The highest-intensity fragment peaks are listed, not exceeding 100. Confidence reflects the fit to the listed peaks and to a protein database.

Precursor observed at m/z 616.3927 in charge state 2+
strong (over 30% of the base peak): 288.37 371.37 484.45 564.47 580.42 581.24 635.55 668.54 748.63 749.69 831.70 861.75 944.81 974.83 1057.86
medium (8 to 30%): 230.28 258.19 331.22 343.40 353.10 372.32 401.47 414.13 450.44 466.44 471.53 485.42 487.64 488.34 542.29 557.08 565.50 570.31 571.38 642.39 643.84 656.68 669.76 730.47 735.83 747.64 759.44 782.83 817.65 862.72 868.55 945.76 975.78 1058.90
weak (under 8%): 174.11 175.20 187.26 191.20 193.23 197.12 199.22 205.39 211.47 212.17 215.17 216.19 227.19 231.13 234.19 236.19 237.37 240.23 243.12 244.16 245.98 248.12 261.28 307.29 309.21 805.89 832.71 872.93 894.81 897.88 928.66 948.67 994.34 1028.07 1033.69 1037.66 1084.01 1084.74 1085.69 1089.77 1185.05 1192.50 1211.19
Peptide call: [Carbamidomethyl]-SLLLLAYLIR
Confidence: favoured
What each peak is:
| m/z | ion |
|---|---|
| 175.20 | y1 |
| 230.28 | a2 |
| 240.23 | b2-H2O |
| 258.19 | b2 |
| 288.37 | y2 |
| 343.40 | a3 |
| 371.37 | b3 |
| 372.32 | b3 13C |
| 401.47 | y3 |
| 466.44 | b4-H2O |
| 484.45 | b4 |
| 485.42 | b4 13C |
| 564.47 | y4 |
| 565.50 | y4 13C |
| 635.55 | y5 |
| 668.54 | b6 |
| 748.63 | y6 |
| 749.69 | y6 13C |
| 831.70 | b7 |
| 832.71 | b7 13C |
| 861.75 | y7 |
| 862.72 | y7 13C |
| 944.81 | b8 |
| 945.76 | b8 13C |
| 974.83 | y8 |
| 975.78 | y8 13C |
| 1057.86 | b9 |
| 1058.90 | b9 13C |

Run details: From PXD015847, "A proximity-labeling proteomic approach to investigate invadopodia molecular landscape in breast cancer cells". The biological material was derived from Homo sapiens. Sample details: strain: MDA-MB-231; material: cells; extract: avidin pulldown of biotinylated proteins. Digestion enzyme: trypsin. Instrument | LTQ Orbitrap Velos. Fragment masses are of low resolution, good to about 0.5 m/z.